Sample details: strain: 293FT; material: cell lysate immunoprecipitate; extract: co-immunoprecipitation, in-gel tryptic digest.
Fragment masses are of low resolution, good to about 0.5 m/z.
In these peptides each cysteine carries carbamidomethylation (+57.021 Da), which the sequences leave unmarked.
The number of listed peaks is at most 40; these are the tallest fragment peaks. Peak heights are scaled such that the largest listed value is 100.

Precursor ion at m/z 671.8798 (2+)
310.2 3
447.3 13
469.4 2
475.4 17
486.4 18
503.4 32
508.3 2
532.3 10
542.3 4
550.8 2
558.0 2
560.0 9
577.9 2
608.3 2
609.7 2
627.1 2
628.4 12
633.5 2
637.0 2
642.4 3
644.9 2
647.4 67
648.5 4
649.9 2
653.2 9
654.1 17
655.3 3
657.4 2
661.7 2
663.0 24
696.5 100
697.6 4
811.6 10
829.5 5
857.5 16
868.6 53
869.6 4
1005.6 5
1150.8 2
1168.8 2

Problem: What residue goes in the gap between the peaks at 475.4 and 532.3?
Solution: The observed gap, 56.9, agrees with the residue mass of glycine (G), 57.0.

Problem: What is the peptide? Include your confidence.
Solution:
#1 [Ammonia-loss]-QILHGDPLPLTR - confident

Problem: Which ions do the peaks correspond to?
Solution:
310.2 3 a3
447.3 13 a4
469.4 2 y4-NH3
475.4 17 b4
486.4 18 y4
503.4 32 y9²⁺
508.3 2 ?
532.3 10 b5
542.3 4 ?
550.8 2 ?
558.0 2 ?
560.0 9 y10²⁺
577.9 2 ?
608.3 2 ?
609.7 2 ?
627.1 2 ?
628.4 12 ?
633.5 2 ?
637.0 2 ?
642.4 3 ?
644.9 2 ?
647.4 67 b6
648.5 4 b6 M+1
649.9 2 ?
653.2 9 ?
654.1 17 ?
655.3 3 ?
657.4 2 ?
661.7 2 ?
663.0 24 parent-H2O²⁺
696.5 100 y6
697.6 4 y6 M+1
811.6 10 y7
829.5 5 a8
857.5 16 b8
868.6 53 y8
869.6 4 y8 M+1
1005.6 5 y9
1150.8 2 ?
1168.8 2 b11

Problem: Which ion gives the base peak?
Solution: The peak at m/z 696.5 is y6: the last 6 residues (PLPLTR), charge 1+.

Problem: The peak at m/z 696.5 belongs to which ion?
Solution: The peak at m/z 696.5 is y6: the last 6 residues (PLPLTR), charge 1+.

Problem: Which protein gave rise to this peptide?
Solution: WD repeat and HMG-box DNA-binding protein 1 (WDHD1, O75717), residues 612 to 623.

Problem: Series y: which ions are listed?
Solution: y4, y6, y7, y8, y9 and y10.